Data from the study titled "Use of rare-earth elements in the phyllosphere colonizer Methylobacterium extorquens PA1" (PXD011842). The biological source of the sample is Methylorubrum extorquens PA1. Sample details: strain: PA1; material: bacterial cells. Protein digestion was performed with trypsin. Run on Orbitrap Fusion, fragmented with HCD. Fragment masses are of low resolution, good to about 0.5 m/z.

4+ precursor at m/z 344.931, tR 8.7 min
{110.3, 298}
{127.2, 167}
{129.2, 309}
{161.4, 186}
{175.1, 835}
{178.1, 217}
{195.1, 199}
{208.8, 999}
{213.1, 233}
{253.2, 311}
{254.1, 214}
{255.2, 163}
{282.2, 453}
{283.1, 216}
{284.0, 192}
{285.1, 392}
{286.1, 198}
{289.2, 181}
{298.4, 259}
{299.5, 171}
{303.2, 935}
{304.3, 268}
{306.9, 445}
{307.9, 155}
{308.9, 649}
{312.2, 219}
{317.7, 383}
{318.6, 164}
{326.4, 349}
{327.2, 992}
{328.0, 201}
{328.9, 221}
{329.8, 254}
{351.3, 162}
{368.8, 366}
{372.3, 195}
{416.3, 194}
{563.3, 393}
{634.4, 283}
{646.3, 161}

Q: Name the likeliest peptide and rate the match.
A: {"GHRPDAPDDLKR": "99%"}

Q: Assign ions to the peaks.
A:
imm. H 110.3
y1 175.1
b2 195.1
y3++ 208.8
b5++ 282.2
y2 303.2
b6++ 317.7
b3 351.3
y6++ 372.3
y3 416.3
b5 563.3
b6 634.4
y5 646.3

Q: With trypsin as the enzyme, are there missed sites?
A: 1, located after K11.

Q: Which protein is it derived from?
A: DNA polymerase I (polA, A0A1S1P3R8), residues 99 to 110.

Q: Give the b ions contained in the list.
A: b2, b3, b5 and b6.